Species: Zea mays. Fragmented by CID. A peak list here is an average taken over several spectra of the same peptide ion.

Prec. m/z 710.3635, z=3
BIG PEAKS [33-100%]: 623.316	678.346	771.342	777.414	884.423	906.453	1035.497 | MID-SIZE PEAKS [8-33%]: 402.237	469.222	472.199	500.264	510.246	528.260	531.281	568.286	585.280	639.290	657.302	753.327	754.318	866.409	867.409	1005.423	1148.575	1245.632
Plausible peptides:
1) EAVDLENIPLEEVFENLR (99%)
Modifications: none
Molecular formula: C94H149N23O33
Matched intensity: 96%
Backbone bonds with an ion: 11 of 17
Residues the ladder does not order: E1-L5, N16-R18
Peak assignments: y3 = 402.237; y4 = 531.281; y5 = 678.346; y6 = 777.414; y7 = 906.453; y8 = 1035.497; y9 = 1148.575; y10 = 1245.632; y10++ = 623.316; b5 = 528.260; b6 = 657.302; b7 = 771.342; b8 = 884.423; b5-H2O = 510.246; b6-H2O = 639.290; b7-H2O = 753.327; b7-NH3 = 754.318; b8-H2O = 866.409; b8-NH3 = 867.409; a5 = 500.264; int(PLEE) = 469.222; int(DLEN) = 472.199; int(PLEEV) = 568.286